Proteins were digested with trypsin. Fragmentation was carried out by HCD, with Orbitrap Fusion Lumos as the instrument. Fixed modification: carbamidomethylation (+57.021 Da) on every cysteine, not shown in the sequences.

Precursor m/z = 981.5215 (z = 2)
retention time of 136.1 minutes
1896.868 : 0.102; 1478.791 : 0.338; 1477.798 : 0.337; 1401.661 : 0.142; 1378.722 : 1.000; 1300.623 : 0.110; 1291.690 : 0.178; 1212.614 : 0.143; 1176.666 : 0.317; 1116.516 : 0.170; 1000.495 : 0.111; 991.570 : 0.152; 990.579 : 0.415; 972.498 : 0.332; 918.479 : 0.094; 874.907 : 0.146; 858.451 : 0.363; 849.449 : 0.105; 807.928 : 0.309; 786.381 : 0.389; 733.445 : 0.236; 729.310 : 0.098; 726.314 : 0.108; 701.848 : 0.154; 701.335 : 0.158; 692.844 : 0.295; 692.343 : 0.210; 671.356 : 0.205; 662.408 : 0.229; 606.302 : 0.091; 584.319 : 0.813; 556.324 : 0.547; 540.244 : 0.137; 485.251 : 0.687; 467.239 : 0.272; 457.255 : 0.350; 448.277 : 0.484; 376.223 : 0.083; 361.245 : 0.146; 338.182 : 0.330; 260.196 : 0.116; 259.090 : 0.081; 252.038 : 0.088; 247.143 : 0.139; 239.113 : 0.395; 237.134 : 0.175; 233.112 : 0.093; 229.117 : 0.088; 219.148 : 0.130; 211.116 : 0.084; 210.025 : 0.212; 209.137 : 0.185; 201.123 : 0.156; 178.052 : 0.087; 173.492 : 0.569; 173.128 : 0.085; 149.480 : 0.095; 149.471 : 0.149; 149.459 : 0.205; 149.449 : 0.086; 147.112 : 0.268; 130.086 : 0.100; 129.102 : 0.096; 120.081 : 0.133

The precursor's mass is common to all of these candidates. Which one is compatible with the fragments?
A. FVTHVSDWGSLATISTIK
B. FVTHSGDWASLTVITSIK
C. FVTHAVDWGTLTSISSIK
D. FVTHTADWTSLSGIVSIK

Candidate A, FVTHVSDWGSLATISTIK.

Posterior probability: 99%
What each peak is: imm F (120.081), y1-H2O (129.102), y1-NH3 (130.086), y1 (147.112), int. VT-CO (173.128), int. VT (201.123), a2 (219.148), int. HV (237.134), int. TH (239.113), b2 (247.143), y2 (260.196), int. VTH (338.182), y3 (361.245), y4 (448.277), a4 (457.255), b4-H2O (467.239), b4 (485.251), a5 (556.324), b5 (584.319), b11-H2O 2+ (606.302), y6 (662.408), b6 (671.356), b13-H2O 2+ (692.343), b13-H2O 2+ M+1 (692.844), b13 2+ (701.335), y7 (733.445), b7 (786.381), y15 2+ (807.928), y16-H2O 2+ (849.449), y16 2+ (858.451), p-H2O 2+ (972.498), y10 (990.579), b10 (1116.516), y11 (1176.666), y12 (1291.690), b12 (1300.623), y13 (1378.722), b13 (1401.661), y14 (1477.798), y14 M+1 (1478.791)